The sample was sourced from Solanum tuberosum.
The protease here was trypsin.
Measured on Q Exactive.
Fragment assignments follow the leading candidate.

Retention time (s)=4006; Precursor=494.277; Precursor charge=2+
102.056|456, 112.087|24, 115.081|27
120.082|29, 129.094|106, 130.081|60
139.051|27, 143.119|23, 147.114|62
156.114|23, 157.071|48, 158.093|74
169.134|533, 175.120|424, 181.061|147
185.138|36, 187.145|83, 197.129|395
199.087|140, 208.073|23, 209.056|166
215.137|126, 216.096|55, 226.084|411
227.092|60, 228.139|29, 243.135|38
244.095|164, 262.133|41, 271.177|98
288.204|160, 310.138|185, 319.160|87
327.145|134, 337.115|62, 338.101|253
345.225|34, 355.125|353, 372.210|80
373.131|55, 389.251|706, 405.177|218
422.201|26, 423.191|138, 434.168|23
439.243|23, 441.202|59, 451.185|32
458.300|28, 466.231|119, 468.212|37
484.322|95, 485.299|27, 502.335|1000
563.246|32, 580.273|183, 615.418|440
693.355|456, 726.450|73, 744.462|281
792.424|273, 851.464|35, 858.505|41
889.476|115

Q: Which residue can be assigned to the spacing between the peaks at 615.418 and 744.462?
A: A difference of 129.044 is observed; it matches glutamate (E), residue mass 129.043.

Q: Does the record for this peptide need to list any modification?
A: The answer is no.

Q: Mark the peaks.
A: 175.120: y1; 288.204: y2; 389.251: y3; 502.335: y4; 615.418: y5; 744.462: y6; 858.505: y7; 244.095: b2; 158.093: y1-NH3; 271.177: y2-NH3; 484.322: y4-H2O; 726.450: y6-H2O; 226.084: b2-H2O; 355.125: b3-H2O; 468.212: b4-H2O; 102.056: a1; 216.096: a2; 187.145: internal LT-CO; 197.129: internal LT-H2O; 215.137: internal LT; 243.135: internal EL; 112.087: imm(R-NH3)

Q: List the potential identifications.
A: ENELLTLR (prob. 99%)